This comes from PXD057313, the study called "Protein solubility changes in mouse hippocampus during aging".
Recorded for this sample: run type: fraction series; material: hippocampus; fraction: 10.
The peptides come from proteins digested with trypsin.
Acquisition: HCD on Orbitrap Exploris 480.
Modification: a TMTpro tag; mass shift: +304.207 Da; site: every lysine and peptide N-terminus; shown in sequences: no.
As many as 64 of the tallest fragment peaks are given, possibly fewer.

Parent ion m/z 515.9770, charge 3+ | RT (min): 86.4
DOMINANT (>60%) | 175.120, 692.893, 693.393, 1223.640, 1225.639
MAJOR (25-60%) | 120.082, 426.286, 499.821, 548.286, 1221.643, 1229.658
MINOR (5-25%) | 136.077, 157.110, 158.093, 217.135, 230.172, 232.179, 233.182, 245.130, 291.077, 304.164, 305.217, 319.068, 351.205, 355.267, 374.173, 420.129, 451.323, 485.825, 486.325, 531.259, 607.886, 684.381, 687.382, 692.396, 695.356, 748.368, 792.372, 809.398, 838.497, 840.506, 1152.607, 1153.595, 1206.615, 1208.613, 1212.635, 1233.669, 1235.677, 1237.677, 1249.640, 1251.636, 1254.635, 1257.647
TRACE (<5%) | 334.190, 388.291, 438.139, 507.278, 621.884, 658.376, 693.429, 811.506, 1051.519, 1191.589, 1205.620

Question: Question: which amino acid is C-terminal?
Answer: Arginine, i.e. R.

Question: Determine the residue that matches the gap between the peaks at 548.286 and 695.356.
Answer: For a gap of 147.070, the match is phenylalanine (F), with residue mass 147.068.

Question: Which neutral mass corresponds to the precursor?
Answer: Taking the proton mass 1.00728 off the m/z and then multiplying by 3 gives 1544.909 Da.

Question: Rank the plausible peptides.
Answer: KNFPFER (high, 98%)

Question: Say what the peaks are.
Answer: 120.082 immonium F | 157.110 y1-H2O | 158.093 y1-NH3 | 175.120 y1 | 304.164 y2 | 305.217 intact tag | 374.173 int PFE | 426.286 b2++ | 499.821 b3++ | 531.259 y4-NH3 | 548.286 y4 | 621.884 b5++ | 695.356 y5 | 792.372 y6-NH3 | 809.398 y6

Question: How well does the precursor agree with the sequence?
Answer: Taking 515.9726 as the calculated m/z, the error equals +8.5 ppm.

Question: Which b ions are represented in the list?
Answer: b2, b3 and b5.